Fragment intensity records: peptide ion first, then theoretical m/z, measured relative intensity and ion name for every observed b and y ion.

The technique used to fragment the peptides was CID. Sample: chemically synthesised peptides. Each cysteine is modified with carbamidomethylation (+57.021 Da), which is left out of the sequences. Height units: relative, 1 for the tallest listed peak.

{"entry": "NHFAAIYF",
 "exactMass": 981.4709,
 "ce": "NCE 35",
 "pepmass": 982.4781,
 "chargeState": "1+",
 "masses": [399.1775, 470.2146, 513.2708, 541.2518, 654.3358, 731.3763, 817.3992, 868.4352],
 "heights": [0.09, 0.11, 0.02, 0.36, 1.00, 0.04, 0.76, 0.02],
 "ion": ["b3", "b4", "y4", "b5", "b6", "y6", "b7", "y7"]}

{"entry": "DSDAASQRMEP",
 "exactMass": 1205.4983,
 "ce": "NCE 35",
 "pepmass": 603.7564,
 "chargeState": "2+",
 "masses": [203.0663, 318.0932, 389.1303, 409.6949, 416.1832, 445.2134, 460.1674, 481.7035, 502.7269, 532.2548, 546.2247, 547.1995, 660.3134, 675.2580, 747.3454, 818.3825, 831.3591, 889.4196, 962.3996, 1004.4466],
 "heights": [0.04, 0.18, 0.22, 0.02, 0.02, 0.04, 0.54, 0.06, 0.15, 0.41, 0.21, 0.21, 0.24, 0.18, 1.00, 0.58, 0.01, 0.29, 0.02, 0.06],
 "ion": ["b2", "b3", "b4", "y7^2", "b8^2", "y8^2", "b5", "b9^2", "y9^2", "y4", "b10^2", "b6", "y5", "b7", "y6", "y7", "b8", "y8", "b9", "y9"]}

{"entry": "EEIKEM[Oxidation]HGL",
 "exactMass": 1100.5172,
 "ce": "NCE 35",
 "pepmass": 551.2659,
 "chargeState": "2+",
 "masses": [259.0925, 326.1823, 365.6812, 422.2233, 457.2078, 473.2177, 485.7186, 486.7446, 602.2603, 730.3552, 843.4393],
 "heights": [0.20, 0.30, 0.20, 1.00, 0.40, 0.30, 0.80, 0.30, 0.30, 0.40, 0.30],
 "ion": ["b2", "y3", "y6^2", "y7^2", "b7^2", "y4", "b8^2", "y8^2", "y5", "y6", "y7"]}

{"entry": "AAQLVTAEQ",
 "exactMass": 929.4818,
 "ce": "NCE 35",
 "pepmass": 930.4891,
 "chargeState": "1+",
 "masses": [271.1401, 384.2242, 448.2038, 483.2926, 547.2722, 584.3402, 655.3774, 660.3563, 784.4199, 788.4149, 859.4520],
 "heights": [0.01, 0.04, 0.02, 0.14, 0.03, 0.26, 0.25, 0.03, 1.00, 0.02, 0.02],
 "ion": ["b3", "b4", "y4", "b5", "y5", "b6", "b7", "y6", "b8", "y7", "y8"]}

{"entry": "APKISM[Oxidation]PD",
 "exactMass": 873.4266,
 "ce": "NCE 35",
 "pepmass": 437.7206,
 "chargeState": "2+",
 "masses": [169.0972, 231.0975, 297.1921, 322.6754, 353.6756, 371.2018, 378.1329, 402.2020, 410.2762, 465.1650, 497.3082, 578.2490, 644.3436, 706.3440, 803.3968],
 "heights": [0.03, 0.97, 0.05, 0.02, 0.01, 0.05, 0.10, 0.45, 0.10, 0.03, 0.11, 0.05, 1.00, 0.16, 0.03],
 "ion": ["b2", "y2", "b3", "b6^2", "y6^2", "b7^2", "y3", "y7^2", "b4", "y4", "b5", "y5", "b6", "y6", "y7"]}